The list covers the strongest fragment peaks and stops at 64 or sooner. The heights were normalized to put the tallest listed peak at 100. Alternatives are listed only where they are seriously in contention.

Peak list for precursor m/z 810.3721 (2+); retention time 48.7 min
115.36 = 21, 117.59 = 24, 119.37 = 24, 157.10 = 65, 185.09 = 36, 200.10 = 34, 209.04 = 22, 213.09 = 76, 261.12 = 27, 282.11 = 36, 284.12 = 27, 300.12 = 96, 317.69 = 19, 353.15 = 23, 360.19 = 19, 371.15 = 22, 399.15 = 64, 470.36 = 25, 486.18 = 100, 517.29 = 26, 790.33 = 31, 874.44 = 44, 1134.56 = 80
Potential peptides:
1) SPDADPYVEEGDVVK - fairly high, 90%
Mods: none
Monoisotopic mass: 1618.7362 Da
Precursor error: -4.1 ppm
Intensity explained: 77%
Bonds covered: 6 of 14
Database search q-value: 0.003
Protein match: Biotin carboxyl carrier protein of acetyl-CoA carboxylase (accB, A0A0K2GC14)
Residues: 124-138
Taxon: Nitrospira moscoviensis
Termini: one end was not made by the enzyme
Peak annotations:
115.36 = 21 "?", 117.59 = 24 "?", 119.37 = 24 "?", 157.10 = 65 "a2", 185.09 = 36 "b2", 200.10 = 34 "?", 209.04 = 22 "?", 213.09 = 76 "int. PD", 261.12 = 27 "int. PY", 282.11 = 36 "b3-H2O", 284.12 = 27 "int. PDA", 300.12 = 96 "b3", 317.69 = 19 "?", 353.15 = 23 "b4-H2O", 360.19 = 19 "?", 371.15 = 22 "b4", 399.15 = 64 "int. PDAD", 470.36 = 25 "?", 486.18 = 100 "b5", 517.29 = 26 "y5", 790.33 = 31 "?", 874.44 = 44 "y8", 1134.56 = 80 "y10"

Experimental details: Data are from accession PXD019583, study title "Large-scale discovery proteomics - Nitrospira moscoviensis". The sample is from Nitrospira moscoviensis. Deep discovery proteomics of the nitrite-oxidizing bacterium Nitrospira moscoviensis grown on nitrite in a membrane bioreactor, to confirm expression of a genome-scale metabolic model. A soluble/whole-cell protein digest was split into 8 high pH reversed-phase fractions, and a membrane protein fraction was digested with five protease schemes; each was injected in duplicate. The sample: run type: fraction series; strain: M-1; genome: NZ_CP011801.1; material: cells; medium: NOB mineral salts medium with nitrite; setting: membrane bioreactor, steady state; extract: soluble protein fraction, high pH reversed-phase fractionated; fraction: high pH fraction 1. Proteolysis was carried out with trypsin. The peptides were measured on Q Exactive.